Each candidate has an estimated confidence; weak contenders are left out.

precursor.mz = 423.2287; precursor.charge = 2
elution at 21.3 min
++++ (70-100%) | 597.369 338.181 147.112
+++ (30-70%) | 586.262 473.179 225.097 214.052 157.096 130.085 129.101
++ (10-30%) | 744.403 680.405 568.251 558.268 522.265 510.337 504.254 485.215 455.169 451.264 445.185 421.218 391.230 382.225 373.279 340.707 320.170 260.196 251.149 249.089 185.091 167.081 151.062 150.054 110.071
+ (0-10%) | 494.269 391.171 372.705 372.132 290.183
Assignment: TM(+15.99)SHLIK
Confidence: near certain
PTMs: oxidation on M2
Chemical formula: C36H64N10O11S
Precursor mass error: -5.7 ppm
From protein: Glyceraldehyde-3-phosphate dehydrogenase, type I (Fjoh_0228, A5FNG0)
Location: 40-46
Order taken from the database: none
Assigned peaks:
Imm-H 110.07
y1-H2O 129.10
y1-NH3 130.09
y1 147.11
b2-CH4SO 185.09
internal SH 225.10
b2 249.09
internal HL 251.15
y2 260.20
y5-H2O(2+) 290.18
internal SHL-H2O 320.17
internal SHL 338.18
y6-CH4SO(2+) 340.71
internal M(+15.99)SH 372.13
y6(2+) 372.71
y3 373.28
precursor-CH4SO(2+) 391.23
a4 445.19
internal SHLI 451.26
b4-H2O 455.17
b4 473.18
internal M(+15.99)SHL 485.22
y4 510.34
b5-CH4SO 522.27
a5 558.27
b5-H2O 568.25
b5 586.26
y5 597.37
y6-CH4SO 680.41
y6 744.40

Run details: Sample: Flavobacterium johnsoniae UW101. Experimental condition: strain: UW101; material: soluble fraction; extract: SDS-PAGE gel bands, trypsin digest. Digest: trypsin. Note that the instrument was Orbitrap Fusion Lumos.